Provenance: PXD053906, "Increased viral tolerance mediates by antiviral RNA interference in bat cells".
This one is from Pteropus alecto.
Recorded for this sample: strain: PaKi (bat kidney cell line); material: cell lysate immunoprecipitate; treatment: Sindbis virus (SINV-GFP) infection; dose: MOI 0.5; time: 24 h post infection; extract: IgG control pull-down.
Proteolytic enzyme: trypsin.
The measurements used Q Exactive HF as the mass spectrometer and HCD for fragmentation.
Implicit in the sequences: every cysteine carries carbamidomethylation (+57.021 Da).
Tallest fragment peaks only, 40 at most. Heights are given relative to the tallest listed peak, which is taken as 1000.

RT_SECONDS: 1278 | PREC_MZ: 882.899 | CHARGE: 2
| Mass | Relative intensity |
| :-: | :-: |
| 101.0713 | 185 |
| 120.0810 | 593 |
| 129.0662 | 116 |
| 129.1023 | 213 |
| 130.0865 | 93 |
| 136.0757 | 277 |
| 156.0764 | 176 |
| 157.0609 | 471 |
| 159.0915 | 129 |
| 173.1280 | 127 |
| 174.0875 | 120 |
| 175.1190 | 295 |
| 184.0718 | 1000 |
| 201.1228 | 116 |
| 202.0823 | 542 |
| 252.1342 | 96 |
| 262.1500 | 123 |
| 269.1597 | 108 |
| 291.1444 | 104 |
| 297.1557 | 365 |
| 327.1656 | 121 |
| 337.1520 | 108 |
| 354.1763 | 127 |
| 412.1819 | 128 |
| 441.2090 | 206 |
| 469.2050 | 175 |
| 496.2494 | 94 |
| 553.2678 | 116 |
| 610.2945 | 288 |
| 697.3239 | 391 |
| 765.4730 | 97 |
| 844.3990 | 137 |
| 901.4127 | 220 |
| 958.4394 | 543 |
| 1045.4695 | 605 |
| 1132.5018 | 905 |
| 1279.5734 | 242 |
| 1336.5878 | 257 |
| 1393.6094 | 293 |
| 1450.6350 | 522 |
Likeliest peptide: GSIGGGFSSGGGFSGGSFSR
Certainty: favoured
Other candidates: GSGIGGFSSGGGFSGGSFSR [outside chance]
Two adjacent residues could be the other way round.
Annotation for the first candidate: 184.0718 internal SGG-18; 120.0810 F immonium; 958.4394 y10; 202.0823 internal SGG; 1450.6350 y16; 697.3239 y7; 297.1557 b4-18; 175.1190 y1; 1393.6094 y15; 610.2945 y6; 1336.5878 y14; 901.4127 y9; 844.3990 y8; 173.1280 internal SI-28; 354.1763 b5-18; 262.1500 y2; 201.1228 internal SI; 553.2678 y5; 496.2494 y4